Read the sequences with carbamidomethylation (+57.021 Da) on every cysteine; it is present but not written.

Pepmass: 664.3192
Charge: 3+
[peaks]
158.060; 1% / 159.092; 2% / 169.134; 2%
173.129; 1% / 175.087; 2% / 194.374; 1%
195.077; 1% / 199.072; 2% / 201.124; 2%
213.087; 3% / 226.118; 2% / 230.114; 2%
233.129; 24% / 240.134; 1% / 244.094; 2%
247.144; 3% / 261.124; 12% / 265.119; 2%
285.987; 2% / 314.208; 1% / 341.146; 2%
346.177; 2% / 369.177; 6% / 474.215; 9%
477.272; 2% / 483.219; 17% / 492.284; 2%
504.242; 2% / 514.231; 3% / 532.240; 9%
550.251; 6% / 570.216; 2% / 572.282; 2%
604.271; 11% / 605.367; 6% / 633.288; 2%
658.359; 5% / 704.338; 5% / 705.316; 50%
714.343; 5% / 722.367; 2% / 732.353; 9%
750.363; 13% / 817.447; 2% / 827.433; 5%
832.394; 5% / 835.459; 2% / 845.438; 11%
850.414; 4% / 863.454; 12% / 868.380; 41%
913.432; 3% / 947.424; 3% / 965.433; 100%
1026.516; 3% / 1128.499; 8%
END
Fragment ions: {"y5": 604.271, "y6": 705.316, "y7": 868.380, "y8": 965.433, "y8++": 483.219, "y9": 1128.499, "b4": 550.251, "b6": 750.363, "b7": 863.454, "b8": 1026.516, "y2-H2O": 244.094, "y8-H2O": 947.424, "y8-H2O++": 474.215, "b3-H2O": 369.177, "b4-H2O": 532.240, "b5-H2O": 633.288, "b6-H2O": 732.353, "b7-H2O": 845.438, "a7": 835.459, "int TV-CO": 173.129, "int TV": 201.124, "int YP-CO": 233.129, "int YP": 261.124, "int YT": 265.119, "int TVI": 314.208, "int YTVI": 477.272, "int KYTV": 492.284, "int PYTARD": 704.338}
Call: EEKYTVIYPYTARDQD
Confidence: fairly confident, 90%
Chemical formula: C89H131N21O31
Theoretical neutral mass: 1989.9320 Da
Mass error: +1.9 ppm
Explained intensity: 83%
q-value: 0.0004
Protein: SH3 and PX domain-containing protein 2B (Sh3pxd2b, A2AAY5)
Location: 223-238
Organism: Mus musculus
Precursor neutral mass: 1989.936 Da
Residues the ladder does not order: E1-Y4, T5-V6, A12-D16

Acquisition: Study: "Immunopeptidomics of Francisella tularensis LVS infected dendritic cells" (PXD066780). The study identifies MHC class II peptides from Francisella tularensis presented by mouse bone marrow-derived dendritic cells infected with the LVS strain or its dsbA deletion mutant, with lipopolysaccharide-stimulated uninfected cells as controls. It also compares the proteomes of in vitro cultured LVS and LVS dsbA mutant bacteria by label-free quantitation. The samples were not digested with a protease. Instrument | Q Exactive.